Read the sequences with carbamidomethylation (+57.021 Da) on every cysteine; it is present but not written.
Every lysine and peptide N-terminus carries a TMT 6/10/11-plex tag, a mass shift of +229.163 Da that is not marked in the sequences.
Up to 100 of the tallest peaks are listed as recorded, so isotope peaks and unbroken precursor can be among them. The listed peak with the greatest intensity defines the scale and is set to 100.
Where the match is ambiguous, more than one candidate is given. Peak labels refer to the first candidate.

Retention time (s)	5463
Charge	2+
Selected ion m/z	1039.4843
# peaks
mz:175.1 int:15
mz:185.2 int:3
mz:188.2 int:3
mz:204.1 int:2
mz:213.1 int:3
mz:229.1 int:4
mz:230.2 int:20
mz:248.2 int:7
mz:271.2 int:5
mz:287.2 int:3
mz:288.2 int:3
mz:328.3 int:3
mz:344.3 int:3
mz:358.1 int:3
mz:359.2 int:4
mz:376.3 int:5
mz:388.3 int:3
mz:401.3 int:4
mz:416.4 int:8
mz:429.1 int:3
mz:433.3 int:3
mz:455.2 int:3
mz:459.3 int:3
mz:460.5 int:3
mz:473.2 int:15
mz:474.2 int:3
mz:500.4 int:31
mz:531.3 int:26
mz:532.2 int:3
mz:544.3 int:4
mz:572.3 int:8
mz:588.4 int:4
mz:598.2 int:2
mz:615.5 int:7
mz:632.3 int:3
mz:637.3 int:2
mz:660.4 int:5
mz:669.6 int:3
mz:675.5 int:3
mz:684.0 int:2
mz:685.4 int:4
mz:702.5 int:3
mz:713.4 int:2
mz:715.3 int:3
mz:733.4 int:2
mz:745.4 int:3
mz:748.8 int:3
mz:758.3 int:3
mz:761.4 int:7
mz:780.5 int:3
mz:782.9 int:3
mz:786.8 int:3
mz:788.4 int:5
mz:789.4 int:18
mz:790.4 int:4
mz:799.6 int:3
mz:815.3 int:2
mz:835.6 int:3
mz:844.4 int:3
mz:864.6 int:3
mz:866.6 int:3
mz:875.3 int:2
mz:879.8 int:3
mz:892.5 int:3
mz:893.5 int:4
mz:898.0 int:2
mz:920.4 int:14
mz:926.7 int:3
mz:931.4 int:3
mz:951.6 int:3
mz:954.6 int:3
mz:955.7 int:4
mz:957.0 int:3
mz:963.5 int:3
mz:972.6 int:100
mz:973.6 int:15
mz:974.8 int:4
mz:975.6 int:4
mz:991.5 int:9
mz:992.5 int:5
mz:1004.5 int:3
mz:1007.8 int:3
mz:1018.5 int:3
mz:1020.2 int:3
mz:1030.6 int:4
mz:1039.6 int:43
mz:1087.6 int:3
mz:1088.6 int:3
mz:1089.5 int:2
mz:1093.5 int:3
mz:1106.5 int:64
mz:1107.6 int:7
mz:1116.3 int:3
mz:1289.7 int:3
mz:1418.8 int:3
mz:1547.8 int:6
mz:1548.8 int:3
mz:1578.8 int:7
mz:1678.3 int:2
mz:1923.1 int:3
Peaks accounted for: y8+ 972.6, b8+ 1106.5, y4+ 500.4, b3+ 531.3, b5+ 789.4, y8+ 13C 973.6, y1+ 175.1, b6+ 920.4, b7+ 991.5, b2+ 416.4, b8+ 13C 1107.6, y5+ 615.5, b12+ 1578.8, a5+ 761.4, y13+ 1547.8, b4+ 660.4, y2-NH3+ 271.2, b7+ 13C 992.5, b5+ 13C 790.4, y3+ 401.3, y9++ 544.3, precursor-H2O++ 1030.6, a4+ 632.3, a2+ 388.3, y12+ 1418.8, a6+ 892.5, y2+ 288.2, b3+ 13C 532.2, y9+ 1087.6, a7+ 963.5, y13+ 13C 1548.8, y8-H2O+ 954.6, b1+ 287.2, y11+ 1289.7
Ranking:
  GEDEEMADPMEDVIIR | 99%
Modifications: only the fixed ones
Chemical formula: C83[13C]4H141N20[15N]O33S2
Share of listed intensity explained: 59%
Bond coverage: 13 of 15
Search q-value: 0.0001
Protein match: RRP12-like protein (RRP12, Q5JTH9)
Position in protein: 1173-1188
Taxon: Homo sapiens
Precursor neutral mass: 2076.954 Da
Stretches of unproven order: P9-E11

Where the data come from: Derived from Homo sapiens. enzyme=trypsin. For these measurements the instrument was Orbitrap Fusion and fragmentation was done by HCD. The fragment scans are low resolution (about ±0.5 m/z).